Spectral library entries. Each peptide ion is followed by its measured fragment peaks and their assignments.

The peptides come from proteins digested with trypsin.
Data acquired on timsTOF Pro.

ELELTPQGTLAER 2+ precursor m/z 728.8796
205.102 | 4.2
215.144 | 3.2
243.129 | 5.6 b2
325.123 | 4.3
326.167 | 5.6
341.218 | 5.8
354.165 | 3.8 b3-H2O
372.172 | 4.8 b3
372.183 | 7.0
373.176 | 5.0
388.129 | 3.5
392.121 | 3.4
436.733 | 7.2
449.236 | 7.0
455.216 | 4.1
457.261 | 10.1 a4
470.280 | 3.3
485.250 | 16.0 b4
487.756 | 4.6
542.281 | 5.9
563.299 | 4.3
565.276 | 4.8
568.296 | 7.1 b5-H2O
574.743 | 3.2
586.294 | 11.4 b5
589.327 | 3.9 y5
590.809 | 3.3
614.798 | 6.4
615.282 | 3.7
617.266 | 3.5
630.312 | 12.2
646.341 | 17.3 y6
648.363 | 3.2
696.866 | 4.6
708.294 | 5.2
711.814 | 3.9
711.873 | 4.0
715.837 | 3.5
718.259 | 5.7
719.874 | 4.9 prec-H2O^2+
720.372 | 10.2 prec-NH3^2+
724.347 | 5.1
730.917 | 5.6
757.294 | 4.2
774.395 | 3.3 y7
804.321 | 8.3
811.406 | 5.1 b7
837.419 | 3.5
839.017 | 5.5
850.427 | 3.3 b8-H2O
871.455 | 100.0 y8
878.330 | 4.0
891.460 | 3.4
914.469 | 5.9
929.366 | 3.8
972.502 | 26.2 y9
973.394 | 3.6
1005.430 | 3.9
1044.445 | 3.4
1060.523 | 4.4
1086.588 | 5.7
1190.551 | 3.8
1214.626 | 6.5 y11
1217.651 | 3.4
Match probability: 0.99

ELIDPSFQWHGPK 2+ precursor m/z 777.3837
215.138 | 6.1 a2
243.130 | 24.3 b2
244.137 | 4.5
301.184 | 12.9 y3
306.138 | 2.6
310.210 | 4.4
314.153 | 2.9
338.202 | 13.9 b3-H2O
342.199 | 3.3 internal LID
356.211 | 3.7 b3
407.223 | 9.4
411.157 | 5.0
419.185 | 2.6
438.240 | 25.1 y4
442.194 | 3.1
447.173 | 2.7
453.232 | 26.2 b4-H2O
460.212 | 4.9 internal PSFQ
461.208 | 3.7
466.298 | 3.0
467.244 | 3.0
467.297 | 3.8
471.239 | 41.6 b4
494.250 | 3.1
542.266 | 81.4 y9^2+
543.247 | 2.7
575.239 | 7.6
599.779 | 28.0 y10^2+
600.280 | 37.1 y10^2+ 13C
624.317 | 27.5 y5
637.315 | 3.1 b6-H2O
647.307 | 5.4
647.319 | 2.7 y11-H2O^2+
656.322 | 24.5 y11^2+
656.820 | 26.1 y11^2+ 13C
700.897 | 2.6
712.862 | 5.7 y12^2+
734.380 | 2.7
735.350 | 2.8 y6-NH3
735.866 | 3.9
752.373 | 18.9 y6
756.353 | 2.7
762.307 | 2.6
763.346 | 3.6
768.381 | 35.5 prec-H2O^2+
783.350 | 12.7 internal PSFQWH
784.375 | 2.6 b7-H2O
840.376 | 8.9
899.445 | 14.6 y7
930.447 | 2.6 b8
986.473 | 17.0 y8
1011.451 | 4.4
1066.490 | 2.8 y9-NH3
1066.521 | 5.4
1083.526 | 100.0 y9
1089.525 | 3.2
1117.529 | 3.1
1180.537 | 3.5 y10-H2O
1198.558 | 34.6 y10
1253.568 | 3.4
1292.592 | 3.2 b11-H2O
1311.638 | 12.2 y11
1312.660 | 4.5
1313.646 | 6.8
Match probability: 0.99

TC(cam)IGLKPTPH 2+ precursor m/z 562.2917
218.052 | 4.5
235.114 | 6.0 y2-H2O
242.187 | 4.8
253.127 | 17.9 y2
253.136 | 5.7
262.084 | 27.7 b2
264.080 | 8.6
284.155 | 8.6
327.198 | 4.5 internal KPT
341.180 | 4.7
354.176 | 11.0 y3
355.190 | 8.9
364.158 | 21.6
379.228 | 4.6
386.184 | 7.2
396.267 | 6.3
416.227 | 14.0
422.751 | 11.5 y8-H2O^2+
431.751 | 4.7 y8^2+
432.186 | 8.9 b4
433.212 | 13.2 y4-H2O
436.743 | 5.9
444.219 | 7.4 internal C(cam)IGL
451.226 | 55.2 y4
452.223 | 11.7
453.275 | 6.7
457.755 | 4.7
458.725 | 5.1
492.326 | 5.0
497.303 | 17.7
503.259 | 5.5 y9-NH3^2+
507.282 | 5.5
509.332 | 6.3
511.773 | 9.0 y9^2+
512.267 | 4.8
517.272 | 9.5
523.250 | 5.0
527.253 | 4.6 b5-H2O
550.360 | 5.3
554.282 | 4.8
564.468 | 5.0
579.317 | 41.7 y5
580.302 | 6.0
594.366 | 9.9
610.377 | 10.1
610.397 | 8.0
673.360 | 5.5 b6
692.394 | 11.7 y6
703.416 | 5.0
705.390 | 10.1
707.437 | 10.0
720.312 | 5.7
731.411 | 16.3 y7-H2O
743.408 | 7.5
749.423 | 100.0 y7
753.392 | 5.5 b7-NH3
770.412 | 6.0 b7
862.502 | 59.6 y8
862.530 | 5.3
864.533 | 5.7
872.467 | 11.1
1022.553 | 4.4 y9
1023.546 | 4.8
1032.503 | 4.8
Match probability: 0.99